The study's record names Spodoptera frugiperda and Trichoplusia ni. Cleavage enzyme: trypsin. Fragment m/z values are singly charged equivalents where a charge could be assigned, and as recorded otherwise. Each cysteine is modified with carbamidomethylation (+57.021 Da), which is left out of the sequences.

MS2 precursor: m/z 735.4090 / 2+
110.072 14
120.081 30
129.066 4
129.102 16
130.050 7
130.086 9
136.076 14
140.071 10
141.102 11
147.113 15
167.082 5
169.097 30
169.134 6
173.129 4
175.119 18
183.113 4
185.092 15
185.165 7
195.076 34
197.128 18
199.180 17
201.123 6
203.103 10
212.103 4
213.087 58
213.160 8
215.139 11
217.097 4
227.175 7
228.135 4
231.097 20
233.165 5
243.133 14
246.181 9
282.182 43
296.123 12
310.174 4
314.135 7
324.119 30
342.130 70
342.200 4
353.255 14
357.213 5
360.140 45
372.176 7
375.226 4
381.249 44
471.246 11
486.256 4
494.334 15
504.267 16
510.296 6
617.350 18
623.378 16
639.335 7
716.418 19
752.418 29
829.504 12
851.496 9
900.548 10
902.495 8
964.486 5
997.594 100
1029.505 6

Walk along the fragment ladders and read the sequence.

Taking the precursor at m/z 735.4090 with its charge of 2+, we get a neutral mass of 1468.803 Da.

Reading from the C-terminal end, the y series starts at water plus a proton (19.018):
y1 147.113: +128.095 = K
y2 246.181: +99.068 = V
y3 375.226: +129.045 = E
y4 504.267: +129.041 = E
y5 617.350: +113.083 = L/I
y6 716.418: +99.068 = V
y7 829.504: +113.086 = L/I
y8 900.548: +71.044 = A
y9 997.594: +97.046 = P
The last y ion falls 472.22 short of MH+, which corresponds to an unresolved gap

Reading from the N-terminal end, the b series starts at a proton (1.007):
b2 231.097: +230.090 = maybe E + T, or M + V; order not shown
b3 360.140: +129.043 = E

b 360.140 plus y 997.594 differs from the neutral mass plus two protons by 113.08 = L/I

Partial sequence: [230.090]ELPALVLEEVK. L is written for L/I.

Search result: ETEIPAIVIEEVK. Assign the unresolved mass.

Gap 230.090 -> ET (230.090)
Peptide mass: 1468.802 Da (calculated).

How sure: 0.99
Labelled peaks: y9 997.594, b3-H2O 342.130, b2-H2O 213.087, b3 360.140, int PAIV 381.249, int IPA 282.182, int PA 169.097, b2 231.097, y6 716.418, y5 617.350, y1-H2O 129.102, y4 504.267, int PAIVIE 623.378, y1 147.113, int PAIVI 494.334, int EI 243.133, y7 829.504, int EI-CO 215.139, int VIEE 471.246, int PA-CO 141.102, a2 203.103, y8 900.548, y1-NH3 130.086, y2 246.181, int IV 213.160, int IV-CO 185.165, int IEE 372.176, y3-H2O 357.213, y4-H2O 486.256, int VIE 342.200, y3 375.226